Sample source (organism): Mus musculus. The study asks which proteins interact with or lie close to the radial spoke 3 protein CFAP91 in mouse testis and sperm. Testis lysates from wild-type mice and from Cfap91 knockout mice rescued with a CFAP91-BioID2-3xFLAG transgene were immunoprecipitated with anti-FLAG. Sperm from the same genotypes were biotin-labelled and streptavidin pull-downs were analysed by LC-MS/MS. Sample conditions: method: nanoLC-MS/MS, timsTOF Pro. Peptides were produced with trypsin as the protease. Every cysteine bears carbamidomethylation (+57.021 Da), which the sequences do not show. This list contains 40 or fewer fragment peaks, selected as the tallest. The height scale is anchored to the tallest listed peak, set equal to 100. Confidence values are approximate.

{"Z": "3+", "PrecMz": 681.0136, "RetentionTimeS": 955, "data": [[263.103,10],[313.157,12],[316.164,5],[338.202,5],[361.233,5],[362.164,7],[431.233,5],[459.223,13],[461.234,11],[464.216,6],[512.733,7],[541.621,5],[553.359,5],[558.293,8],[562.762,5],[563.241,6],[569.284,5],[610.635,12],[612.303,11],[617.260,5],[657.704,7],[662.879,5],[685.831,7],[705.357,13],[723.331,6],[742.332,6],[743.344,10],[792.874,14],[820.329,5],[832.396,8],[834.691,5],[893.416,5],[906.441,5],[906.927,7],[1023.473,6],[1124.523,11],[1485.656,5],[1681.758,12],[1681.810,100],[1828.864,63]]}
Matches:
* IVFPVDFVTGDKFDENAK (prob. 99%)
Explained intensity: 66% | Bond coverage: 10 of 17 | Protein: Phosphoglycerate kinase 2 (Pgk2, P09041) | Species: Mus musculus | Measured neutral mass: 2040.019 Da
Identified fragments: 263.10 internal DF, 362.16 y_6^2+, 459.22 internal FPVD, 461.23 y_4, 558.29 internal PVDFV, 562.76 y_10^2+, 612.30 y_11^2+, 685.83 y_12^2+, 723.33 y_6, 743.34 y_13^2+, 792.87 y_14^2+, 832.40 y_15-H2O^2+, 906.44 y_16-NH3^2+, 1023.47 y_9, 1124.52 y_10, 1681.81 y_15, 1828.86 y_16